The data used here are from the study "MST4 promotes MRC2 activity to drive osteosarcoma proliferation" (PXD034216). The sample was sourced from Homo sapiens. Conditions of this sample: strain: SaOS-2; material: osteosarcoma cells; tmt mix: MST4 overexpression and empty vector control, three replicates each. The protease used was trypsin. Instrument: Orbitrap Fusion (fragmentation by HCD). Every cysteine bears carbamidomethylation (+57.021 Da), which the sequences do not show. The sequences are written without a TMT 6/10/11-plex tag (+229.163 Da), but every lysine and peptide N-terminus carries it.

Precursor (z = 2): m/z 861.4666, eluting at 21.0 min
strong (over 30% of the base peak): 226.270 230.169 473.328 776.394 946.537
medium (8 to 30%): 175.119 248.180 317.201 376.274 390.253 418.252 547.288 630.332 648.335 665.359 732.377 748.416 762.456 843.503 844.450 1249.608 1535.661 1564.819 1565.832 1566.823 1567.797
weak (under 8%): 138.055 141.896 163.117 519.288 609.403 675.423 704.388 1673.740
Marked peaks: 376.27 y1 +K; 473.33 y2 +P; 675.42 y4 +TT; 762.46 y5 +S; 946.54 y7 +PS; 317.20 b1 +S; 418.25 b2 +T; 547.29 b3 +E; 648.34 b4 +T; 776.39 b5 +Q; 1249.61 b10; 630.33 b4-H2O; 390.25 a2; 519.29 a3; 230.17 whole tag
Ranked matches: {"STETQPSSTTPK": "very strong"}
Theoretical neutral mass: 1720.9249 Da | Mass error: -3.6 ppm | Matched intensity: 62% | Bonds covered: 9 of 11 | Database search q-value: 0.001 | From protein: Cilia- and flagella-associated protein 97 (CFAP97, Q9P2B7) | Observed mass: 1720.919 Da | Order taken from the database: P6-S7